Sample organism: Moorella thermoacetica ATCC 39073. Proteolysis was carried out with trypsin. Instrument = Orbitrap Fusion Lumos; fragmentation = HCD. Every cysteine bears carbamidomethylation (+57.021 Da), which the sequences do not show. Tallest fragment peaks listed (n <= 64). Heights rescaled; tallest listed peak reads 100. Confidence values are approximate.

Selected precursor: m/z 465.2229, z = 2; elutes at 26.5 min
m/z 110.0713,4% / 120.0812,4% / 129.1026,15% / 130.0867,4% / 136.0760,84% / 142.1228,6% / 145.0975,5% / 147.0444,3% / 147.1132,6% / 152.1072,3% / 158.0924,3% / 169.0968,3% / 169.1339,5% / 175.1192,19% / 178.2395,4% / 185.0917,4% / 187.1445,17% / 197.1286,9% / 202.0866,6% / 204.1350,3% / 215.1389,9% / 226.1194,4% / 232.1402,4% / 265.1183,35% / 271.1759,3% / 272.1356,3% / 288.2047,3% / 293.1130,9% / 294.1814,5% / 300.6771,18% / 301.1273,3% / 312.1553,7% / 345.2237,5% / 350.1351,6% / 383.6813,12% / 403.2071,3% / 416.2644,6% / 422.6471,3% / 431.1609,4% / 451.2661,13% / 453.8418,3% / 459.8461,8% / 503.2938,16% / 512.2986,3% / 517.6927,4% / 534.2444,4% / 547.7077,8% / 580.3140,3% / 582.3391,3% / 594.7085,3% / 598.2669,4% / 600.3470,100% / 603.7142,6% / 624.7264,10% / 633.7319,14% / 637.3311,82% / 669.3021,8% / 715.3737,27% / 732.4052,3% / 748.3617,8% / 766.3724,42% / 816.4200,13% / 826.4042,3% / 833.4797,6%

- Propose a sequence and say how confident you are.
  YEGEYIR
Assignment confidence: very high, 99%

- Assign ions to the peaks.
  136.0760: imm. Y; 637.3311: y5; 766.3724: y6; 265.1183: a2; 175.1192: y1; 451.2661: y3; 293.1130: b2; 748.3617: y6-18; 350.1351: b3; 271.1759: y2-17; 580.3140: y4; 158.0924: y1-17; 288.2047: y2
Apparently also in the isolation window: LTDPSAIGR (2+), giving 215.1389: b2; 232.1402: y2; 345.2237: y3; 416.2644: y4; 503.2938: y5; 600.3470: y6; 715.3737: y7; 816.4200: y8